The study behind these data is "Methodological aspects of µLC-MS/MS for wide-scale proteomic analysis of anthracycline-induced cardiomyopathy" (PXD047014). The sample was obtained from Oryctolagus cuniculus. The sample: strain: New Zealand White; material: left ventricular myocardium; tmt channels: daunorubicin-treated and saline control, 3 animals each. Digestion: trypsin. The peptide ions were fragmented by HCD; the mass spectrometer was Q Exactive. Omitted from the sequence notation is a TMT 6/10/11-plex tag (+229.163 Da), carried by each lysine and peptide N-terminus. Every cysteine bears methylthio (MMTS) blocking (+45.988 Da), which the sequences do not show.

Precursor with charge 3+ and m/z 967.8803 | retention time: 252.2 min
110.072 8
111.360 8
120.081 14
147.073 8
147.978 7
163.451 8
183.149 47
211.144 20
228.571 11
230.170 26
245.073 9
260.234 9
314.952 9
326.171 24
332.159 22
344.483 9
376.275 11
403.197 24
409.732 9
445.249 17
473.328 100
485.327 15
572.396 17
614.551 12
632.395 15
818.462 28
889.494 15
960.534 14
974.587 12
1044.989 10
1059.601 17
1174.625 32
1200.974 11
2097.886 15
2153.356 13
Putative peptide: IAAFADAAVDPIDFPIAPAYAVPK - 90%
Modified residues: only the fixed ones | Molecular formula: C133[13C]8H215N27[15N]2O36 | Calculated mass: 2900.6094 Da | Share of listed intensity explained: 72% | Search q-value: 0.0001 | Source protein: Acetyl-CoA acetyltransferase, mitochondrial (ACAT1, G1SIJ2) | Species: Oryctolagus cuniculus | Precursor neutral mass: 2900.619 Da
Ion assignments: 120.081 imm(F), 183.149 int PI-CO, 211.144 int PI, 230.170 cleaved tag, 326.171 int DPI, 332.159 int PAY, 376.275 y1, 403.197 int APAY, 473.328 y2, 485.327 b3, 572.396 y3, 632.395 b4, 818.462 b6, 889.494 b7, 960.534 b8, 974.587 y7, 1059.601 b9, 1174.625 b10